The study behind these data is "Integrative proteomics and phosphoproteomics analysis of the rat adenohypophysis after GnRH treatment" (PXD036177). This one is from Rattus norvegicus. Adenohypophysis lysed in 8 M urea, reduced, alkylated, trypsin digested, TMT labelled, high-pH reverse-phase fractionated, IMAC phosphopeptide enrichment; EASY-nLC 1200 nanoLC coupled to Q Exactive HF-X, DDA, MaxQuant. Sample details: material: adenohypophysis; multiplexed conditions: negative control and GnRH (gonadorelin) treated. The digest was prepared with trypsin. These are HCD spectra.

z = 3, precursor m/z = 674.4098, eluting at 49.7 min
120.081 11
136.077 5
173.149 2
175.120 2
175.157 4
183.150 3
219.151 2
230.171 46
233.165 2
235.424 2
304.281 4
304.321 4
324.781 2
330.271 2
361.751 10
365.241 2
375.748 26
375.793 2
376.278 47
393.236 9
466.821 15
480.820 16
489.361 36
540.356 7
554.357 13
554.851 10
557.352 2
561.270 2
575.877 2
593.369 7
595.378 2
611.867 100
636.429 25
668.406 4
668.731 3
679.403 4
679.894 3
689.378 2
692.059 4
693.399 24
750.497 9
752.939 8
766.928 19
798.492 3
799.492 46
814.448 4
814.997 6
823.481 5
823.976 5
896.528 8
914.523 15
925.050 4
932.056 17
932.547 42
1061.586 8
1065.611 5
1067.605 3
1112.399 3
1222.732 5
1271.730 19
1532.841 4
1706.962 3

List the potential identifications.
[+229.1629]-YK[+229.1629]PLFDYFIK[+229.1629]
Assignment confidence: confident, 99%

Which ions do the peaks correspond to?
m/z 120.081: imm F
m/z 136.077: imm Y
m/z 230.171: cleaved tag
m/z 365.241: a1
m/z 375.748: b2 2+
m/z 376.278: y1
m/z 393.236: b1
m/z 480.820: b4 2+
m/z 489.361: y2
m/z 554.357: b5 2+
m/z 611.867: b6 2+
m/z 636.429: y3
m/z 668.406: p-H2O 3+
m/z 668.731: p-NH3 3+
m/z 693.399: b7 2+
m/z 750.497: b2
m/z 766.928: b8 2+
m/z 799.492: y4
m/z 814.997: y9 2+
m/z 823.481: b9 2+
m/z 823.976: b9 2+ iso1
m/z 914.523: y5
m/z 1061.586: y6
m/z 1222.732: b6
m/z 1271.730: y8
m/z 1532.841: b8